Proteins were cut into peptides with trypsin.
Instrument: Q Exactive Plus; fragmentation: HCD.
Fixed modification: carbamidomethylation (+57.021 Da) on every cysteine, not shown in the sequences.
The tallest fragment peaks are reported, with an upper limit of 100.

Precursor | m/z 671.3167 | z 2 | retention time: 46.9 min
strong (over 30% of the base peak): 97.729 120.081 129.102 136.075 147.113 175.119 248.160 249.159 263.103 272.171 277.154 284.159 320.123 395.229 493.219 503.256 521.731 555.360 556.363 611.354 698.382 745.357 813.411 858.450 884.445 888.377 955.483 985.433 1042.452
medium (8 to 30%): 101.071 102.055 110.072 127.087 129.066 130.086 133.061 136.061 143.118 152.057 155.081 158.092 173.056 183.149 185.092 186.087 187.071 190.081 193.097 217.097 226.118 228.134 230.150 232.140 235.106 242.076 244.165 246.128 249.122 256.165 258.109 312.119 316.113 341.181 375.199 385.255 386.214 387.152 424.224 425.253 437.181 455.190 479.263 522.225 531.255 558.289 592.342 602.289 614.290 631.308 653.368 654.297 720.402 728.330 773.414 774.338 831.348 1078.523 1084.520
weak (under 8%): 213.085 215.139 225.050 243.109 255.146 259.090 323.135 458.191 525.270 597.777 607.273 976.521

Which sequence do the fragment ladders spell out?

With m/z 671.3167 and charge 2+, the precursor has a neutral mass of 1340.619 Da.

From a start of water plus a proton (19.018), the y ions read from the C-terminal end:
y1 175.119: +156.101 = R
y2 272.171: +97.052 = P
y3 385.255: +113.084 = L/I
y5 611.354: +226.099 = possibly E + P (order not shown)
y6 698.382: +87.028 = S
y7 813.411: +115.029 = D
y8 884.445: +71.034 = A
y9 955.483: +71.038 = A
y10 1084.520: +129.037 = E
Mass difference, last y ion to MH+: 257.11 = possibly A + W, or E + Q (order not shown)

From the N-terminus, the b series, with one proton (1.007) as its origin:
b ion 129.066: +128.059 = possibly Q, or A + G (order not shown)
b ion 258.109: +129.043 = E
b ion 387.152: +129.043 = E
b ion 458.191: +71.039 = A

So far the sequence reads <gap 128.059>EEAADS<gap 226.099>LPR, with masses in place of the unread parts. L stands for leucine or isoleucine, which have the same mass.

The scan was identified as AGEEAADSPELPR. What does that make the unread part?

128.059 = AG (calculated 128.059)
226.099 = PE (calculated 226.095)
Whole peptide: calculated 1340.621 Da, measured 1340.619.

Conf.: 99%
Identified fragments: 175.119 y1, 272.171 y2, 385.255 y3, 611.354 y5, 698.382 y6, 813.411 y7, 884.445 y8, 955.483 y9, 1084.520 y10, 129.066 b2, 258.109 b3, 387.152 b4, 458.191 b5, 158.092 y1-NH3, 255.146 y2-NH3, 341.181 y6-NH3++, 101.071 a2, 316.113 internal GEE, 102.055 imm E